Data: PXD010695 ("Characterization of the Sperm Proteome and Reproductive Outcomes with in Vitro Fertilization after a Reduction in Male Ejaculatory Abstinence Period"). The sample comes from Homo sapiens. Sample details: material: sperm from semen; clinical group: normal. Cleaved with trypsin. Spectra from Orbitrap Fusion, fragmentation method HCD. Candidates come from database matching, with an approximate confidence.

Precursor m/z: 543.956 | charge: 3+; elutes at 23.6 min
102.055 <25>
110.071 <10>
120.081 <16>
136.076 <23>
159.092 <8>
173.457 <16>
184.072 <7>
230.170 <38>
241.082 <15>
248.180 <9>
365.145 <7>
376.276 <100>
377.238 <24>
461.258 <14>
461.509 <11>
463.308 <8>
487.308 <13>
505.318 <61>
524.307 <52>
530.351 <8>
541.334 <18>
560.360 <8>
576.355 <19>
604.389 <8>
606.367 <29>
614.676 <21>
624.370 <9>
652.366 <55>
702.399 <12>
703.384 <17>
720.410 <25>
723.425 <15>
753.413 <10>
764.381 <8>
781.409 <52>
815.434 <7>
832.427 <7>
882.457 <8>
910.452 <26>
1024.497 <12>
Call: [TMT6plex]-FFQEENTEK[TMT6plex]
Estimated probability: 0.99
Chemical formula: C68[13C]8H114N14[15N]2O23
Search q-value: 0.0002
Protein: 26S proteasome non-ATPase regulatory subunit 12 (PSMD12, O00232)
Position in protein: 213-221
Taxon: Homo sapiens
Neutral mass: 1628.846 Da
Order not fixed by the main ion series: none
Peak annotations: 376.276 y1; 505.318 y2; 652.366 b3; 524.307 b2; 781.409 b4; 230.170 whole tag; 606.367 y3; 910.452 b5; 102.055 imm E; 720.410 y4; 377.238 b1; 703.384 y4-NH3; 120.081 imm F; 487.308 y2-H2O; 702.399 y4-H2O; 1024.497 b6; 753.413 a4; 624.370 a3; 882.457 a5; 764.381 b4-NH3; 832.427 y5-NH3; 815.434 precursor^2